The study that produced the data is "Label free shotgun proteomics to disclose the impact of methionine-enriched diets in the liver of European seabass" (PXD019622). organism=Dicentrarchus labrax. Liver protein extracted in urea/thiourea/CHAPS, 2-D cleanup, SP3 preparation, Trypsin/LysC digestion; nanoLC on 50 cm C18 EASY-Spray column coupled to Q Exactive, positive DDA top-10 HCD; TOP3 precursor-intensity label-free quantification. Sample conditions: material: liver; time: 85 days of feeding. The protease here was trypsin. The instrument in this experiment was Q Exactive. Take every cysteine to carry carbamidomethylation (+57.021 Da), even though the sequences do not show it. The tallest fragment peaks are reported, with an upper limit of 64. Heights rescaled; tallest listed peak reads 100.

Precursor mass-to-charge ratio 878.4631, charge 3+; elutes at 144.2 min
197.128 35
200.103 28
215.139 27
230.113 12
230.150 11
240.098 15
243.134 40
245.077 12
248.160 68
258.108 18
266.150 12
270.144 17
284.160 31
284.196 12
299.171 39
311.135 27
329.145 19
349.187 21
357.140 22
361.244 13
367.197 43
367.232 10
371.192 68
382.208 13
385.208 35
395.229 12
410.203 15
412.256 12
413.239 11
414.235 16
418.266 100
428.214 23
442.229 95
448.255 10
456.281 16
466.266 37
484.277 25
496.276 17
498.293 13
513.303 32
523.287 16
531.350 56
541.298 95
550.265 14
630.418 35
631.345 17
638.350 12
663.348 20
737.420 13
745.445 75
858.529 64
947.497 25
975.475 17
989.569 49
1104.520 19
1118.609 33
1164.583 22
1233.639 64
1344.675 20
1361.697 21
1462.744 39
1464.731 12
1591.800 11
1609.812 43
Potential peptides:
1. LEQAVPVSTVFTQDEMIDVIGITK (prob. 99%)
Modifications: none | Formula: C117H193N27O39S | Theoretical neutral mass: 2632.3670 Da | Precursor error: +0.2 ppm | Share of listed intensity explained: 79% | Cleavages seen: 19 of 23 | Protein: Large ribosomal subunit protein uL3 (rpl3, A0A8C4I257) | Protein positions: 206-229 | Taxon: Dicentrarchus labrax | Residues the ladder does not order: L1-E2, S8-V10, T23-K24
Fragment annotation: 248.160 -> y2; 361.244 -> y3; 418.266 -> y4; 531.350 -> y5; 630.418 -> y6; 745.445 -> y7; 858.529 -> y8; 989.569 -> y9; 1118.609 -> y10; 1233.639 -> y11; 1361.697 -> y12; 1462.744 -> y13; 1609.812 -> y14; 243.134 -> b2; 371.192 -> b3; 442.229 -> b4; 541.298 -> b5; 638.350 -> b6; 737.420 -> b7; 230.150 -> y2-H2O; 1344.675 -> y12-NH3; 1591.800 -> y14-H2O; 523.287 -> b5-H2O; 215.139 -> a2; 414.235 -> a4; 513.303 -> a5; 197.128 -> VP internal; 200.103 -> QA internal; 230.113 -> TQ internal; 240.098 -> EQ-H2O internal; 245.077 -> DE internal; 258.108 -> EQ internal; 266.150 -> PVS-H2O internal; 284.160 -> PVS internal; 284.196 -> IGI internal; 299.171 -> QAV internal; 311.135 -> EQA-H2O internal; 329.145 -> EQA internal; 367.232 -> AVPV internal; 385.208 -> PVST internal; 428.214 -> EQAV internal; 484.277 -> PVSTV internal; 631.345 -> PVSTVF internal